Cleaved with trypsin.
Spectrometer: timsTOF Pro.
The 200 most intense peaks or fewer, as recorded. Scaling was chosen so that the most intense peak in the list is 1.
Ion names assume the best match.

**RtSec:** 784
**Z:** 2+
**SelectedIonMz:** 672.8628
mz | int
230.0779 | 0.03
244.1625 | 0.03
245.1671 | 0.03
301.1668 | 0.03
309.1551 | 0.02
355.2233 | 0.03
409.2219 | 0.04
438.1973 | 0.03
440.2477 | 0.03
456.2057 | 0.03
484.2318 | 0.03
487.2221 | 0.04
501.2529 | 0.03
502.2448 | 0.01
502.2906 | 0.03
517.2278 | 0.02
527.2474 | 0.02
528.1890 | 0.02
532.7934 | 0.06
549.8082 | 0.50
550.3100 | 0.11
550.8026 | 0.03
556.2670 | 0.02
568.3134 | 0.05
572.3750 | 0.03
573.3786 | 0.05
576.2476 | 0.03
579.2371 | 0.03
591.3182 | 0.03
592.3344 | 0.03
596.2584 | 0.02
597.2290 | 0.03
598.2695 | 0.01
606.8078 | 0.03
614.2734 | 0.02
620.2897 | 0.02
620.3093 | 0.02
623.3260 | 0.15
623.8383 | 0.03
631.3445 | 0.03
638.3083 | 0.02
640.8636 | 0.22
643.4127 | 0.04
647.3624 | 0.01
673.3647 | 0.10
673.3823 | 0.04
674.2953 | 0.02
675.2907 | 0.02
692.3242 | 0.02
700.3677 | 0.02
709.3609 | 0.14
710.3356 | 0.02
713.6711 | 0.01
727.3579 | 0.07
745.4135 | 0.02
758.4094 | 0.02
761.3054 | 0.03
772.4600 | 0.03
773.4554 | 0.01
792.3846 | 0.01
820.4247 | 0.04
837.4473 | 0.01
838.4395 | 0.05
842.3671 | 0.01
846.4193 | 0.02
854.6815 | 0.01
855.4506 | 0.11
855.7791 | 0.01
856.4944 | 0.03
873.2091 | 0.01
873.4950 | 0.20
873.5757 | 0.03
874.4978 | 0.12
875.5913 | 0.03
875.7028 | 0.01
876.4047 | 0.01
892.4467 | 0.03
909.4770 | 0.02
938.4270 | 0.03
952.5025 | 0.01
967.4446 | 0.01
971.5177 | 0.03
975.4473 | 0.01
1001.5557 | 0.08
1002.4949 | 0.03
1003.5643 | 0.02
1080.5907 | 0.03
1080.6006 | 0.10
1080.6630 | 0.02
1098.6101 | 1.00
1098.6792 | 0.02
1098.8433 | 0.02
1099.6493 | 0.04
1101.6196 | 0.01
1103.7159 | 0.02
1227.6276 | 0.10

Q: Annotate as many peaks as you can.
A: y10 1098.6101, y10(2+) 549.8082, p-64(2+) 640.8636, y8 873.4950, y11(2+) 623.3260, y8 isotope 874.4978, y10(2+) isotope 550.3100, y11-18 1227.6276, y10-18 1080.6006, y9 1001.5557, y6 643.4127, int(PQTE) 456.2057, y5 572.3750, y7 772.4600, y2 244.1625, int(PQTEAS) 614.2734, int(PQTEA) 527.2474, b6-64 638.3083, b8-18 842.3671

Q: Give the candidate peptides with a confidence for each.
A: VM(ox)PQTEASIKPK
Estimated confidence: very high
Other candidates: none in contention

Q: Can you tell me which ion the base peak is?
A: For m/z 1098.6101, the assignment is y10: the last 10 residues (PQTEASIKPK), charge 1+.